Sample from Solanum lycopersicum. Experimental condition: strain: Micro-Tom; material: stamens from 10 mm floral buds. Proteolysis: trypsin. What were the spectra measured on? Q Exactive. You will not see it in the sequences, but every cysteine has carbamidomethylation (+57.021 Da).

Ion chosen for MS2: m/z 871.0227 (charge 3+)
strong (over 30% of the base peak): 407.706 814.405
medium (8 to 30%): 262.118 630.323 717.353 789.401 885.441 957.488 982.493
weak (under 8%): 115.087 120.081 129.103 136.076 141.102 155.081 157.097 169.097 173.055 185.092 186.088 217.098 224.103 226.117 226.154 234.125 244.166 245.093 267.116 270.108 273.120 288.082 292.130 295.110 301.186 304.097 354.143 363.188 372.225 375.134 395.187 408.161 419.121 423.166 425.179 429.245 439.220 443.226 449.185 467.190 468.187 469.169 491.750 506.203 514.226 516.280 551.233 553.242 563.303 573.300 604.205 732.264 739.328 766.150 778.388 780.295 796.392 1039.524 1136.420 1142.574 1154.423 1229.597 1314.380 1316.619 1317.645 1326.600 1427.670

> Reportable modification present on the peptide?
Nope.

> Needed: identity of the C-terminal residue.
Lysine (K)

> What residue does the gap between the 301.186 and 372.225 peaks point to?
The residue matching the gap of 71.039 is alanine (A), residue mass 71.037.

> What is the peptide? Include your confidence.
1) MYQGAGGDMGADMGDDGPAPSGGSGAGPK: 99%

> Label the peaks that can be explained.
244.166 y2 | 301.186 y3 | 372.225 y4 | 429.245 y5 | 516.280 y6 | 573.300 y7 | 630.323 y8 | 717.353 y9 | 814.405 y10 | 407.706 y10^2 | 885.441 y11 | 443.226 y11^2 | 982.493 y12 | 491.750 y12^2 | 1039.524 y13 | 1326.600 y16 | 295.110 b2 | 423.166 b3 | 551.233 b5 | 780.295 b8 | 1154.423 b12 | 129.103 y1-H2O | 226.154 y2-H2O | 796.392 y10-H2O | 1136.420 b12-H2O | 267.116 a2 | 141.102 int(PA-CO) | 155.081 int(GP) | 157.097 int(PS-CO) | 169.097 int(PA) | 173.055 int(GD) | 185.092 int(PS) | 186.088 int(QG) | 226.117 int(GPA) | 270.108 int(DGP) | 273.120 int(GSGA) | 288.082 int(GDD) | 292.130 int(YQ) | 304.097 int(GDM) | 375.134 int(DMGA) | 419.121 int(DMGD) | 136.076 Imm-Y

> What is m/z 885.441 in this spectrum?
What appears at m/z 885.441 is y11, namely the last 11 residues (APSGGSGAGPK), charge 1+.

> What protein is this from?
Uncharacterized protein (LOC101247151, A0A3Q7HZV3), residues 616 to 644.